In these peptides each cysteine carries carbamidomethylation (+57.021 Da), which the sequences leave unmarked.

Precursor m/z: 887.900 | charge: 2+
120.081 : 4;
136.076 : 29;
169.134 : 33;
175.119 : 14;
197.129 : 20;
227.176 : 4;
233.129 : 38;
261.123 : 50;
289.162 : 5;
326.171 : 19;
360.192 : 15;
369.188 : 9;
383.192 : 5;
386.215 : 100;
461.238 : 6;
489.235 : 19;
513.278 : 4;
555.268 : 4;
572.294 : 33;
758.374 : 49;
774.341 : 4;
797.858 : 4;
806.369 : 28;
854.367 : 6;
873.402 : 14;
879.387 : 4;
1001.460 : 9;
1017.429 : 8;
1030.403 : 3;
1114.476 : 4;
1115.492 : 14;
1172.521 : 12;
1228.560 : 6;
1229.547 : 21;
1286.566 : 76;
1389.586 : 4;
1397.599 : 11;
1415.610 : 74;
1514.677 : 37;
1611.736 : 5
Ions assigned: 175.119 is y1 +R, 289.162 is y2 +N, 386.215 is y3 +P, 572.294 is y4 +W, 758.374 is y5 +W, 873.402 is y6 +D, 1001.460 is y7 +Q, 1115.492 is y8 +N, 1172.521 is y9 +G, 1229.547 is y10 +G, 1286.566 is y11 +G, 1415.610 is y12 +E, 1514.677 is y13 +V, 1611.736 is y14 +P, 806.369 is y14 2+, 261.123 is b2 +YP, 360.192 is b3 +V, 489.235 is b4 +E, 774.341 is b8, 1017.429 is b10 +QD, 1389.586 is b12 +WW, 369.188 is y3-NH3, 555.268 is y4-NH3, 1397.599 is y12-H2O, 797.858 is y14-NH3 2+, 233.129 is a2, 461.238 is a4, 879.387 is prec-NH3 2+, 169.134 is PV-CO internal, 197.129 is PV internal, 326.171 is PVE internal, 383.192 is PVEG internal, 136.076 is Y immonium
Peptide: YPVEGGGNQDWWPNR
Match confidence: 99%
Elemental formula: C80H107N23O24; Monoisotopic mass: 1773.7859 Da; Intensity explained: 96%; Bond coverage: 14 of 14; From protein: Catalase-peroxidase (katG, P9WIE5)

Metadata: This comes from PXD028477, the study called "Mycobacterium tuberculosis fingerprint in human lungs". Species listed for the study: Homo sapiens and Mycobacterium tuberculosis H37Rv. The proteins underwent trypsin digestion. These spectra were measured on Q Exactive HF-X.